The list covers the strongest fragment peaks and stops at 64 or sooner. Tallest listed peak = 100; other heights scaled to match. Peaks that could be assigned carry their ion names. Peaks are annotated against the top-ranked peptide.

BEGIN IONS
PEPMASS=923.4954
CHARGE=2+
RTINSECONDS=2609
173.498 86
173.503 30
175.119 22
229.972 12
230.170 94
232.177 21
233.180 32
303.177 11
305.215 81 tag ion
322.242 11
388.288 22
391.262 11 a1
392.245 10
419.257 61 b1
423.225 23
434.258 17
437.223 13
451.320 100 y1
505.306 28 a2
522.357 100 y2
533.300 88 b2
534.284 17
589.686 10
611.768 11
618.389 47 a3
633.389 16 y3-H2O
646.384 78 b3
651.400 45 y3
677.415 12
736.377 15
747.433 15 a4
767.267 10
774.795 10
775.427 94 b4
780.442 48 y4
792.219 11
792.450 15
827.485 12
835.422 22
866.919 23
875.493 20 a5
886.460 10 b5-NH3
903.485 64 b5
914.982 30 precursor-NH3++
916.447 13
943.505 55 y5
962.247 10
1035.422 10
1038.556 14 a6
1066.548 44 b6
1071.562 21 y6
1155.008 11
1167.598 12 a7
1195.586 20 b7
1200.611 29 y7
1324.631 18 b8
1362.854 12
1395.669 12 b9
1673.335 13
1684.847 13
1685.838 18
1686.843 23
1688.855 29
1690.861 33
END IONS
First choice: [TMTpro]-NNIEQYEEAK[TMTpro], 99%
PTMs: a TMTpro tag on the N-terminus and a TMTpro tag on K10; Matched intensity: 61%; Precursor neutral mass: 1844.976 Da

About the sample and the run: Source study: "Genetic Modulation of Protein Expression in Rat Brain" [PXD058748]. Organism of origin: Rattus norvegicus. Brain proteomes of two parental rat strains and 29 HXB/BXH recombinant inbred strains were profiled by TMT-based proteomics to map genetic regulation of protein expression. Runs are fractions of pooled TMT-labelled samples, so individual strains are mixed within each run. The sample: material: whole brain. Proteins were cut into peptides with trypsin. Precursors were fragmented using HCD; instrument: Orbitrap Fusion.